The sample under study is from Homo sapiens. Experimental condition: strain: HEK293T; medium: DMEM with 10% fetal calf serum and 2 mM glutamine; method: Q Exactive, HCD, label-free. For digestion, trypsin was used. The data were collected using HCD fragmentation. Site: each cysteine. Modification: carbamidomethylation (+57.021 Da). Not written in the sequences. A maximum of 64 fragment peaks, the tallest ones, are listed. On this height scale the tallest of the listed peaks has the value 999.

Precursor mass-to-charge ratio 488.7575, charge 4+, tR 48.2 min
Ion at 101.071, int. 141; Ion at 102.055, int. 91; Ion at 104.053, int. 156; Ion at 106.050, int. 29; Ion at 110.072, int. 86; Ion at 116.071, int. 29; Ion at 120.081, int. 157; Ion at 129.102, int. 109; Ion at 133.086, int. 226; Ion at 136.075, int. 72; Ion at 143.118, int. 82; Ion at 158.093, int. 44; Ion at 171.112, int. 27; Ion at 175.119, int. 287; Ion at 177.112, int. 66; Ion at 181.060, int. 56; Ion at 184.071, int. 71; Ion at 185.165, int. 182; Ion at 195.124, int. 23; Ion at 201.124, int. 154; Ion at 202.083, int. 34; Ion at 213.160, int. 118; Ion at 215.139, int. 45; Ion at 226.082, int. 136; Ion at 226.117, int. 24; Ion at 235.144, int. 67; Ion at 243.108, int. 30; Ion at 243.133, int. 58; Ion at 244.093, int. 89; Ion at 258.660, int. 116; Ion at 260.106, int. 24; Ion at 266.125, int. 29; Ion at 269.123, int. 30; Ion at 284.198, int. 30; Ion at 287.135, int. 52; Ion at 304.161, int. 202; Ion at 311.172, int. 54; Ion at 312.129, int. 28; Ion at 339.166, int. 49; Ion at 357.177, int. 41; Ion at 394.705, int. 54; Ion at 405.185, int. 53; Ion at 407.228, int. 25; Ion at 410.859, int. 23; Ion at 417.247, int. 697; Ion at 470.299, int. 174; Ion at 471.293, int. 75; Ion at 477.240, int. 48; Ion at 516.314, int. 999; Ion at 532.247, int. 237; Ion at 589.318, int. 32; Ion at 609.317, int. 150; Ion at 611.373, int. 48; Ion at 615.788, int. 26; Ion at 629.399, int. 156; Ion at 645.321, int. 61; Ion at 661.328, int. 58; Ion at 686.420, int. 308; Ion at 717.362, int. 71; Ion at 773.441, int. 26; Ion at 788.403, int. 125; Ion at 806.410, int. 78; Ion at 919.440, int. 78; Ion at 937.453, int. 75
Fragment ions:
ion	m/z
y1 +R	175.119
y2 +E	304.161
y3 +L	417.247
y4 +V	516.314
y4(2+)	258.660
y5 +I	629.399
y6 +G	686.420
y7 +S	773.441
y11(2+)	609.317
b2 +EN	244.093
b3 +L	357.177
b7	806.410
b8 +M	937.453
y1-NH3	158.093
y2-NH3	287.135
b2-H2O	226.082
b3-H2O	339.166
b5-H2O	589.318
b6-H2O	717.362
b7-H2O	788.403
b7-H2O(2+)	394.705
b8-H2O	919.440
a1	102.055
internal GI-CO	143.118
internal GI	171.112
internal NS-H2O	184.071
internal IV-CO	185.165
internal NS	202.083
internal IV	213.160
internal LE-CO	215.139
internal QN	243.108
internal LE	243.133
internal MQ	260.106
internal HQ	266.125
immonium Q	101.071
immonium M	104.053
immonium H	110.072
Top hit: ENLLHQAMQNSGIVLER
Estimated probability: 0.99
Mods: none | Calculated monoisotopic mass: 1950.9945 Da | Precursor mass error: +3.2 ppm | Matched intensity: 72% | Cleavages seen: 12 of 16 | Stretches of unproven order: E1-N2, L4-Q6, Q9-N10